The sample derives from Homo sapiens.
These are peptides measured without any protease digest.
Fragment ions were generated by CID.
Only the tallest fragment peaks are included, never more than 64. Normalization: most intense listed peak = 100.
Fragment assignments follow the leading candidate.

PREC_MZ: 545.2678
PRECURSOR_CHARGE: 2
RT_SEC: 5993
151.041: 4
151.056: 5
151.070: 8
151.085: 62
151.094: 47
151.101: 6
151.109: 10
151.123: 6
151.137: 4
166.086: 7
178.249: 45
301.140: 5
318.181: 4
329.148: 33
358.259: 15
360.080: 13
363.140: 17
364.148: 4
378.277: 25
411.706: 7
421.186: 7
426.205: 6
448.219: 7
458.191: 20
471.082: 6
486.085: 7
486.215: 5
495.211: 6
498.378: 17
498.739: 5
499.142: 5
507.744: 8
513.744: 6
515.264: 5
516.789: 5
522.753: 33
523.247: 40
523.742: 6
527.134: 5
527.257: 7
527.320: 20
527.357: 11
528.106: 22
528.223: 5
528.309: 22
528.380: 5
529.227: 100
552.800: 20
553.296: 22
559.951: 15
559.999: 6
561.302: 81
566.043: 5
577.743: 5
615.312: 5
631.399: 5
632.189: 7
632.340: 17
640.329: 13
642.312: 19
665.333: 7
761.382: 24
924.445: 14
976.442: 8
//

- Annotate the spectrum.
  166.086 y1 +F
329.148 y2 +Y
458.191 y3 +E
529.227 y4 +A
642.312 y5 +I
448.219 b4
561.302 b5 +I
632.340 b6 +A
761.382 b7 +E
924.445 b8 +Y
615.312 b6-NH3
364.148 internal AEY

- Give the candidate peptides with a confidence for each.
  GYLNIAEYF, probability 99%

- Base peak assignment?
  Identity of m/z 529.227: y4 - the last 4 residues (AEYF), charge 1+.

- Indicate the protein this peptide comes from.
  Protein phosphatase 1 regulatory subunit 12B (PPP1R12B, O60237), residues 135 to 143.